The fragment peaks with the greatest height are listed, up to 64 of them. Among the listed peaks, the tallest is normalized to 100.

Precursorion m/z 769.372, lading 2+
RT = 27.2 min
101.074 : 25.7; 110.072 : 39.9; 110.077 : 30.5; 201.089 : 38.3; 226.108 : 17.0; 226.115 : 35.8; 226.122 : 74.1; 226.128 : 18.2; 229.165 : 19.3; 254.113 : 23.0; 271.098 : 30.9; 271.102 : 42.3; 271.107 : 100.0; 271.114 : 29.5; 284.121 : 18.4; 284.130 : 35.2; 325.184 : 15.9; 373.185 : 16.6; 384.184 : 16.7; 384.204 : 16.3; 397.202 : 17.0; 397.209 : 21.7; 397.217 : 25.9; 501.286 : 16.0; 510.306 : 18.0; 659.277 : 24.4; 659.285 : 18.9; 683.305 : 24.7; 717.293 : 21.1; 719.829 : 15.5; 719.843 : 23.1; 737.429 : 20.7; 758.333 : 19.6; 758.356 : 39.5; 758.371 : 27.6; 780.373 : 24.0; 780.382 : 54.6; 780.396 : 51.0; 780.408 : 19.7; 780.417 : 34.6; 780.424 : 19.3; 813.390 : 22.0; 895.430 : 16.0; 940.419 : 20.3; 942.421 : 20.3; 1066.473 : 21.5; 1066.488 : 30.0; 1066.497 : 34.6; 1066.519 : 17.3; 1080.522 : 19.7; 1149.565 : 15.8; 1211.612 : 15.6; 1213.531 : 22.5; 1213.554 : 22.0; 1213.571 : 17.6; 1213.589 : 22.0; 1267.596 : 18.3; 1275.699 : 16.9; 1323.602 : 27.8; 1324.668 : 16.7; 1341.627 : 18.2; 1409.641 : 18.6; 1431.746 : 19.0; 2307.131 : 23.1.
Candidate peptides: {"VPQFGGGDPADIIHD": 0.99}
PTMs: none
Chemical formula: C68H100N18O23
Calculated monoisotopic mass: 1536.7209 Da
Bond coverage: 6 of 14
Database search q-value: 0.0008
From protein: Integral membrane protein 2C (ITM2C, Q9NQX7)
Protein positions: 133-147
Protein's organism: Homo sapiens
Precursor neutral mass: 1536.729 Da
Ion assignments:
y7	780.382
y2	271.102
immonium H	110.072
b8	758.356
y13-H2O	1323.602
y12	1213.554
y11	1066.473
y3	384.184
b3	325.184
y14^2+	719.829

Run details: Sample: Homo sapiens. Was there a digestion step? No, the peptides were measured without protease treatment. Tandem mass spectra were obtained on TripleTOF 5600.